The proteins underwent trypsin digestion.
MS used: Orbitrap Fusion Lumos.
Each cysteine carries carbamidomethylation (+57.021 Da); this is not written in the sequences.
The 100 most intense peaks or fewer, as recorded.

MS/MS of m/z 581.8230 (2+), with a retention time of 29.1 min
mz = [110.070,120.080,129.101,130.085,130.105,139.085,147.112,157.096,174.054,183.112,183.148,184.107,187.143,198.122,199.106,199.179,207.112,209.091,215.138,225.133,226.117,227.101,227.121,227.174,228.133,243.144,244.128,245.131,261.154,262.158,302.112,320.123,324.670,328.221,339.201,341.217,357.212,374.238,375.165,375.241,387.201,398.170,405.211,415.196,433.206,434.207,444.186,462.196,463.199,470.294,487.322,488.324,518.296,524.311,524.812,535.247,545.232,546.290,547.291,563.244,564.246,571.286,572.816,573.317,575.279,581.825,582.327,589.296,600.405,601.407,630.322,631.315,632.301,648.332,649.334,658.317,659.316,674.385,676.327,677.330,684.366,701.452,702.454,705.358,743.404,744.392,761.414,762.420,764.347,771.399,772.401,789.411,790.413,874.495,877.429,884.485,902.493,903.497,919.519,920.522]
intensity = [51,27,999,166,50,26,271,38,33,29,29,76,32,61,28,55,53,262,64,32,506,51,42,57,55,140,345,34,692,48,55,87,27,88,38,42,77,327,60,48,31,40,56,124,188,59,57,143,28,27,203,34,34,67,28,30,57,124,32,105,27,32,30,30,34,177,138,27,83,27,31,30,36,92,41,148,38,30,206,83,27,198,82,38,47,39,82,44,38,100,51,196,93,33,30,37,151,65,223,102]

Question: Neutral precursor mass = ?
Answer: 1161.631 Da, obtained as 2 × (m/z − 1.00728).

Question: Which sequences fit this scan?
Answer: DKW[Dioxidation]TIIINK, 0.90

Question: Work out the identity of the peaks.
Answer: {"129.101": "y1-H2O", "130.085": "y1-NH3", "130.105": "y1-H2O M+1", "147.112": "y1", "187.143": "int TI-CO", "199.179": "int II-CO", "215.138": "int TI", "226.117": "b2-H2O", "227.101": "b2-NH3", "227.121": "b2-H2O M+1", "227.174": "int II", "228.133": "int IN", "243.144": "y2-H2O", "244.128": "b2", "245.131": "b2 M+1", "261.154": "y2", "262.158": "y2 M+1", "302.112": "int W[Dioxidation]T-H2O", "320.123": "int W[Dioxidation]T", "328.221": "int TII", "341.217": "int IIN", "357.212": "y3-NH3", "374.238": "y3", "375.241": "y3 M+1", "415.196": "int W[Dioxidation]TI-H2O", "433.206": "int W[Dioxidation]TI", "434.207": "int W[Dioxidation]TI M+1", "444.186": "b3-H2O", "462.196": "b3", "463.199": "b3 M+1", "470.294": "y4-NH3", "487.322": "y4", "488.324": "y4 M+1", "524.311": "y8 2+", "524.812": "y8 2+ M+1", "535.247": "a4", "545.232": "b4-H2O", "546.290": "int W[Dioxidation]TII", "547.291": "int W[Dioxidation]TII M+1", "563.244": "b4", "564.246": "b4 M+1", "572.816": "parent-H2O 2+", "573.317": "parent-H2O 2+ M+1", "581.825": "parent 2+", "582.327": "parent 2+ M+1", "600.405": "y5", "601.407": "y5 M+1", "648.332": "a5", "649.334": "a5 M+1", "658.317": "b5-H2O", "659.316": "b5-H2O M+1", "676.327": "b5", "677.330": "b5 M+1", "701.452": "y6", "702.454": "y6 M+1", "761.414": "a6", "762.420": "a6 M+1", "771.399": "b6-H2O", "772.401": "b6-H2O M+1", "789.411": "b6", "790.413": "b6 M+1", "874.495": "a7", "884.485": "b7-H2O", "902.493": "b7", "903.497": "b7 M+1", "919.519": "y7", "920.522": "y7 M+1"}